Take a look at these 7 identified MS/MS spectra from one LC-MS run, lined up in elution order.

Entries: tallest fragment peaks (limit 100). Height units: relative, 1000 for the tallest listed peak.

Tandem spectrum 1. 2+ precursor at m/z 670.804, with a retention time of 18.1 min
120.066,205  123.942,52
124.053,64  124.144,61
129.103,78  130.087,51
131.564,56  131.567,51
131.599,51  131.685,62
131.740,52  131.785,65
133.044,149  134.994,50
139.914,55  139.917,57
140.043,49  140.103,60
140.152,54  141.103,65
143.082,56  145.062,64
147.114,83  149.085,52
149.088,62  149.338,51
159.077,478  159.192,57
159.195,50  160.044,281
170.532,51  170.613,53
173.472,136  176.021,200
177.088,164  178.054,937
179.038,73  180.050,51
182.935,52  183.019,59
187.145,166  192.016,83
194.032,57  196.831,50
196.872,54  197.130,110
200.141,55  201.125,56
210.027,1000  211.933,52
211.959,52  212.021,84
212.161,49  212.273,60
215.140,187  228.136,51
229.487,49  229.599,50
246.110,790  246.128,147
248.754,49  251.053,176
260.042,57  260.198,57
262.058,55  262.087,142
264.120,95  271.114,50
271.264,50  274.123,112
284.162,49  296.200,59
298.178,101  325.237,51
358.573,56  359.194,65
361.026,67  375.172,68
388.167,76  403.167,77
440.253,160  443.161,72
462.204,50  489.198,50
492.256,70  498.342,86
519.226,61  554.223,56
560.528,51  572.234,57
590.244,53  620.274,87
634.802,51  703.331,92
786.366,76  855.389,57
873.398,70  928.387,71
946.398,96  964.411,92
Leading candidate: ITTSNGETC[+57.0215]ISGT
How sure: very high, 99%
Assignments: 120.066 [y(1) +T], 177.088 [y(2) +G], 264.120 [y(3) +S], 215.140 [b(2) +IT], 703.331 [b(7)], 964.411 [b(9) +TC[+57.0215]], 159.077 [y(2)-H2O], 246.110 [y(3)-H2O], 359.194 [y(4)-H2O], 519.226 [y(5)-H2O], 620.274 [y(6)-H2O], 197.130 [b(2)-H2O], 298.178 [b(3)-H2O], 786.366 [b(8)-H2O], 946.398 [b(9)-H2O], 187.145 [a(2)], 375.172 [int(TC[+57.0215]I)], 462.204 [int(TC[+57.0215]IS)], 133.044 [Imm-C(cam)]

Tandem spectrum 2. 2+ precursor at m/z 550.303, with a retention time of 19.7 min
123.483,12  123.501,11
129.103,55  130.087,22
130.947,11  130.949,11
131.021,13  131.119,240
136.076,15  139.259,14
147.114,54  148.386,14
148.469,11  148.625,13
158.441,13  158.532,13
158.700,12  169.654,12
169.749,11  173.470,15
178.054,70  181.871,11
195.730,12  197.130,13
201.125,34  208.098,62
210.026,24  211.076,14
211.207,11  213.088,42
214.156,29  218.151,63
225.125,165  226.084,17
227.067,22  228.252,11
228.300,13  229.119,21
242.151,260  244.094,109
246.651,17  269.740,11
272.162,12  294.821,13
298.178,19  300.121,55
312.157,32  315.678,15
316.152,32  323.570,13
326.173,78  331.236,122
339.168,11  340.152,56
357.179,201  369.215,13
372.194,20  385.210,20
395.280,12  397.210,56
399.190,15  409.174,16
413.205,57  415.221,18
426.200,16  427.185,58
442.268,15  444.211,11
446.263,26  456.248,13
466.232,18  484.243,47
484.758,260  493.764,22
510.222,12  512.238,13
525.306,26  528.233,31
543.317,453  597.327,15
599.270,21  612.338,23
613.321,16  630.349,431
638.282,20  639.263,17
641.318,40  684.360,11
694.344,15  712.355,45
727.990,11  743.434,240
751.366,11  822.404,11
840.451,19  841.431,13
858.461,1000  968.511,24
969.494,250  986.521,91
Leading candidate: IQDISPDLAK
How sure: very high, 99%
Assignments: 147.114 [y(1) +K], 218.151 [y(2) +A], 331.236 [y(3) +L], 446.263 [y(4) +D], 543.317 [y(5) +P], 272.162 [y(5) 2+], 630.349 [y(6) +S], 315.678 [y(6) 2+], 743.434 [y(7) +I], 858.461 [y(8) +D], 986.521 [y(9) +Q], 493.764 [y(9) 2+], 242.151 [b(2) +IQ], 357.179 [b(3) +D], 129.103 [y(1)-H2O], 130.087 [y(1)-NH3], 201.125 [y(2)-NH3], 525.306 [y(5)-H2O], 612.338 [y(6)-H2O], 613.321 [y(6)-NH3], 840.451 [y(8)-H2O], 841.431 [y(8)-NH3], 968.511 [y(9)-H2O], 969.494 [y(9)-NH3], 484.758 [y(9)-H2O 2+], 225.125 [b(2)-NH3], 339.168 [b(3)-H2O], 340.152 [b(3)-NH3], 751.366 [b(7)-H2O], 214.156 [a(2)], 213.088 [int(PD)], 229.119 [int(DI)], 244.094 [int(QD)], 298.178 [int(ISP)], 300.121 [int(SPD)], 316.152 [int(DIS)], 326.173 [int(PDL)], 397.210 [int(PDLA)], 413.205 [int(DISP)], 444.211 [int(QDIS)]

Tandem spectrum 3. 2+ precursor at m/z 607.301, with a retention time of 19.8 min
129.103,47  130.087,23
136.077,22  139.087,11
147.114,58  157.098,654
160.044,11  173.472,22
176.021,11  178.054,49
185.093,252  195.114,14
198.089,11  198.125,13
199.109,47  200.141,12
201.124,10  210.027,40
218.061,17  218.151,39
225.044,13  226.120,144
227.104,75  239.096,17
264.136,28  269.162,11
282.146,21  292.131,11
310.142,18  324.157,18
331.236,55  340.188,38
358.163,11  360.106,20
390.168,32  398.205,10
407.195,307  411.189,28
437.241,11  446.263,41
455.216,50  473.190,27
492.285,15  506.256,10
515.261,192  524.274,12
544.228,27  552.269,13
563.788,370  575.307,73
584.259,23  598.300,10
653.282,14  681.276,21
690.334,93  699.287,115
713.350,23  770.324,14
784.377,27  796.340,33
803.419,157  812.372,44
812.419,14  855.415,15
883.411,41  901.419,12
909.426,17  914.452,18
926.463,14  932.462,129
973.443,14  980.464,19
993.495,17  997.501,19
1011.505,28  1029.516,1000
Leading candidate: SPPEIDEDLAK
How sure: very high, 99%
Assignments: 147.114 [y(1) +K], 218.151 [y(2) +A], 331.236 [y(3) +L], 446.263 [y(4) +D], 575.307 [y(5) +E], 690.334 [y(6) +D], 803.419 [y(7) +I], 932.462 [y(8) +E], 1029.516 [y(9) +P], 515.261 [y(9) 2+], 563.788 [y(10) 2+ +P], 185.093 [b(2) +SP], 282.146 [b(3) +P], 411.189 [b(4) +E], 524.274 [b(5) +I], 129.103 [y(1)-H2O], 130.087 [y(1)-NH3], 200.141 [y(2)-H2O], 201.124 [y(2)-NH3], 914.452 [y(8)-H2O], 1011.505 [y(9)-H2O], 264.136 [b(3)-H2O], 157.098 [a(2)], 598.300 [precursor-H2O 2+], 195.114 [int(PP)], 199.109 [int(PE-CO)], 227.104 [int(PE)], 324.157 [int(PPE)], 340.188 [int(PEI)], 358.163 [int(EID)], 360.106 [int(DED)], 437.241 [int(PPEI)], 455.216 [int(PEID)], 473.190 [int(IDED)], 552.269 [int(PPEID)], 584.259 [int(PEIDE)], 699.287 [int(PEIDED)]

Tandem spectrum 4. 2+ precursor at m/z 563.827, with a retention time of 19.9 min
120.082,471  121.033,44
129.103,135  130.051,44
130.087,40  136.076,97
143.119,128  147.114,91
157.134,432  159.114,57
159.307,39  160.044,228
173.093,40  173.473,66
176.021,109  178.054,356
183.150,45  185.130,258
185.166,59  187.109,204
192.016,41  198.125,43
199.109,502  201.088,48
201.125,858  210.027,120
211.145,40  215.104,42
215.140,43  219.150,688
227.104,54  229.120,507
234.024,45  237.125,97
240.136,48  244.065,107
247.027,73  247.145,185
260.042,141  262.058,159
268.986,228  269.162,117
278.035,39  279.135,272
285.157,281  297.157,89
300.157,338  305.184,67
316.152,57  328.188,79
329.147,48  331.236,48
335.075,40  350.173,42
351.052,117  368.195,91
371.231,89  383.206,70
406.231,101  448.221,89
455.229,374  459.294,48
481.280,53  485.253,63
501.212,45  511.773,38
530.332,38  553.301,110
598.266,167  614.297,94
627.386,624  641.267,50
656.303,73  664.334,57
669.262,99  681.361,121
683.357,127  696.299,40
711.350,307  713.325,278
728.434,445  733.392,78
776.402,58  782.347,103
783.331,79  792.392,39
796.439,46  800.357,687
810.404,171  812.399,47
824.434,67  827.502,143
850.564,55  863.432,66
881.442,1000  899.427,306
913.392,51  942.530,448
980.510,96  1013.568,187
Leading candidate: LADVTPAQALK
How sure: very high, 99%
Assignments: 147.114 [y(1) +K], 331.236 [y(3) +AL], 459.294 [y(4) +Q], 530.332 [y(5) +A], 627.386 [y(6) +P], 728.434 [y(7) +T], 827.502 [y(8) +V], 942.530 [y(9) +D], 1013.568 [y(10) +A], 185.130 [b(2) +LA], 300.157 [b(3) +D], 129.103 [y(1)-H2O], 130.087 [y(1)-NH3], 157.134 [a(2)]

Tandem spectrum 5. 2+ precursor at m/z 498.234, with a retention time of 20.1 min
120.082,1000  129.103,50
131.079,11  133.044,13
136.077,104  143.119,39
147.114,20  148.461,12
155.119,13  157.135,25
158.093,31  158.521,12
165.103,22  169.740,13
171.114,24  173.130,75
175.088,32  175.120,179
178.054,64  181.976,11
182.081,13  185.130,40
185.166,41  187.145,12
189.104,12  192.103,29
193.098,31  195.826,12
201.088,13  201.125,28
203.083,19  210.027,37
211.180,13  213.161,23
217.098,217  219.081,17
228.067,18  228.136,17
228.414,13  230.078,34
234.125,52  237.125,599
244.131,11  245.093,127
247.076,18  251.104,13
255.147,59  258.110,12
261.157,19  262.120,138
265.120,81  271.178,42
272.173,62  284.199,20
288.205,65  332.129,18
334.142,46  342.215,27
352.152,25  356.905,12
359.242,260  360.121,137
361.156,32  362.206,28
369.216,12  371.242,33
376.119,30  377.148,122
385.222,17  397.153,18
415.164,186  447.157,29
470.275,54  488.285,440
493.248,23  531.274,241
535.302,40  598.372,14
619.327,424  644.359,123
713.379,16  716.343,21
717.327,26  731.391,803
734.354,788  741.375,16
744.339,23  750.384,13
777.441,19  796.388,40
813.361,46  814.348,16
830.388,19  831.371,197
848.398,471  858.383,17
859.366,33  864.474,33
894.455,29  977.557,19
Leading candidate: FNDMEALR
How sure: very high, 99%
Assignments: 175.120 [y(1) +R], 288.205 [y(2) +L], 359.242 [y(3) +A], 488.285 [y(4) +E], 619.327 [y(5) +M], 734.354 [y(6) +D], 848.398 [y(7) +N], 262.120 [b(2) +FN], 377.148 [b(3) +D], 158.093 [y(1)-NH3], 271.178 [y(2)-NH3], 342.215 [y(3)-NH3], 470.275 [y(4)-H2O], 716.343 [y(6)-H2O], 717.327 [y(6)-NH3], 830.388 [y(7)-H2O], 831.371 [y(7)-NH3], 245.093 [b(2)-NH3], 360.121 [b(3)-NH3], 234.125 [a(2)], 157.135 [int(AL-CO)], 185.130 [int(AL)], 201.088 [int(EA)], 219.081 [int(DM-CO)], 230.078 [int(ND)], 247.076 [int(DM)], 332.129 [int(MEA)], 376.119 [int(DME)], 447.157 [int(DMEA)], 120.082 [Imm-F]

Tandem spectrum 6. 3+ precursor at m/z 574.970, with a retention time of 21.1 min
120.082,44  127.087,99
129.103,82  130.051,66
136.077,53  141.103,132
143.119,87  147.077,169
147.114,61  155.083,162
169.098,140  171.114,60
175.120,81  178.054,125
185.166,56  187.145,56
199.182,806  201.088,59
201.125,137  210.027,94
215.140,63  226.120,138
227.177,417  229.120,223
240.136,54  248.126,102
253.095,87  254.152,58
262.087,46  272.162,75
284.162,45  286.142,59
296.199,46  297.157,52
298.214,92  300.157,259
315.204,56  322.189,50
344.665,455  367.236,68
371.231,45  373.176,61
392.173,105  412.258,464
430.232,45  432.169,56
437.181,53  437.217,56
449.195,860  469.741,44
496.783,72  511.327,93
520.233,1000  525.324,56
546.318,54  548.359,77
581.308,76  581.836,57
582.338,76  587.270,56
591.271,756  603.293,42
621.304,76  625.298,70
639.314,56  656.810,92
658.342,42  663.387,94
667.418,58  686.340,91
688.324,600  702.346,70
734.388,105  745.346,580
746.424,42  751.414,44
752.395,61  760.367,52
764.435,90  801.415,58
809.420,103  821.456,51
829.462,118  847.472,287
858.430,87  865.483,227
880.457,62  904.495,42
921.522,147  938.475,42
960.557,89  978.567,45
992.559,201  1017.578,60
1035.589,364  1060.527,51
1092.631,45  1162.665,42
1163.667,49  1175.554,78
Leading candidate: IIAIHDTTLGPAAGGC[+57.0215]R
How sure: very high, 99%
Assignments: 175.120 [y(1) +R], 392.173 [y(3) +GC[+57.0215]], 449.195 [y(4) +G], 520.233 [y(5) +A], 591.271 [y(6) +A], 688.324 [y(7) +P], 344.665 [y(7) 2+], 745.346 [y(8) +G], 373.176 [y(8) 2+], 858.430 [y(9) +L], 1060.527 [y(11) +TT], 1175.554 [y(12) +D], 656.810 [y(13) 2+ +H], 227.177 [b(2) +II], 298.214 [b(3) +A], 548.359 [b(5) +IH], 663.387 [b(6) +D], 764.435 [b(7) +T], 865.483 [b(8) +T], 978.567 [b(9) +L], 1035.589 [b(10) +G], 432.169 [y(4)-NH3], 746.424 [b(7)-H2O], 847.472 [b(8)-H2O], 960.557 [b(9)-H2O], 1017.578 [b(10)-H2O], 199.182 [a(2)], 127.087 [int(GP-CO)], 141.103 [int(PA-CO)], 143.119 [int(LG-CO)], 155.083 [int(GP)], 169.098 [int(PA)], 171.114 [int(LG)], 187.145 [int(TL-CO)], 215.140 [int(TL)], 226.120 [int(GPA)], 240.136 [int(PAA)], 253.095 [int(HD)], 254.152 [int(TLG-H2O)], 272.162 [int(TLG)], 297.157 [int(GPAA)], 322.189 [int(AIH)], 437.217 [int(AIHD)]

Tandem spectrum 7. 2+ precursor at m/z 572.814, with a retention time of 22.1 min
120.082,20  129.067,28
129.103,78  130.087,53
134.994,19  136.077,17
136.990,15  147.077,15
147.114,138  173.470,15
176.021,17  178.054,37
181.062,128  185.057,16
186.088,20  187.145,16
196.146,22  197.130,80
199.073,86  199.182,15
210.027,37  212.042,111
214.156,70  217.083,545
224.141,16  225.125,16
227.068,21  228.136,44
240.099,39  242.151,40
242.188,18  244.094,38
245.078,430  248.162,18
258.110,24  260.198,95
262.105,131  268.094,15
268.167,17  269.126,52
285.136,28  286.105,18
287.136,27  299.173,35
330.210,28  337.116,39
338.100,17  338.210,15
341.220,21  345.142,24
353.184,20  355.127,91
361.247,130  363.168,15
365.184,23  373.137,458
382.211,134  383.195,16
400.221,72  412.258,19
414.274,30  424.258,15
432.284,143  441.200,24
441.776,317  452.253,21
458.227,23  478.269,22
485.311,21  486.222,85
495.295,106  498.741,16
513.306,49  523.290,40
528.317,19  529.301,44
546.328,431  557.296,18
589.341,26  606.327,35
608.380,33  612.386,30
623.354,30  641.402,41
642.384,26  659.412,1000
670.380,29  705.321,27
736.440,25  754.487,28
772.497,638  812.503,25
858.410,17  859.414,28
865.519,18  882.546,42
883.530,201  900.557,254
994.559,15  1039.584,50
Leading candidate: DEQILNATIK
How sure: very high, 99%
Assignments: 147.114 [y(1) +K], 260.198 [y(2) +I], 361.247 [y(3) +T], 432.284 [y(4) +A], 546.328 [y(5) +N], 659.412 [y(6) +L], 330.210 [y(6) 2+], 772.497 [y(7) +I], 900.557 [y(8) +Q], 245.078 [b(2) +DE], 373.137 [b(3) +Q], 486.222 [b(4) +I], 129.103 [y(1)-H2O], 130.087 [y(1)-NH3], 242.188 [y(2)-H2O], 414.274 [y(4)-H2O], 528.317 [y(5)-H2O], 529.301 [y(5)-NH3], 641.402 [y(6)-H2O], 642.384 [y(6)-NH3], 754.487 [y(7)-H2O], 882.546 [y(8)-H2O], 883.530 [y(8)-NH3], 441.776 [y(8)-H2O 2+], 227.068 [b(2)-H2O], 355.127 [b(3)-H2O], 217.083 [a(2)], 345.142 [a(3)], 458.227 [a(4)], 186.088 [int(NA)], 214.156 [int(QI-CO)], 228.136 [int(LN)], 240.099 [int(EQ-H2O)], 242.151 [int(QI)], 258.110 [int(EQ)], 269.126 [int(NAT-H2O)], 287.136 [int(NAT)], 299.173 [int(LNA)], 341.220 [int(ILN)], 400.221 [int(LNAT)], 412.258 [int(ILNA)]

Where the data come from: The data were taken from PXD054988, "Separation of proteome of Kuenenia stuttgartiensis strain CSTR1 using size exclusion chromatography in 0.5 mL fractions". Taxon: Candidatus Kuenenia stuttgartensis. Cell extract of the anammox bacterium Kuenenia stuttgartiensis strain CSTR1 was separated by size exclusion chromatography into 0.5 mL fractions. Each fraction and the crude extract were analysed by shotgun proteomics to map protein elution profiles. Conditions of this sample: run type: fraction series; strain: CSTR1; material: cell extract; extract: size exclusion fraction F17 (0.5 mL); fraction: F17. The proteins had been digested by trypsin. Setup: Orbitrap Fusion, HCD.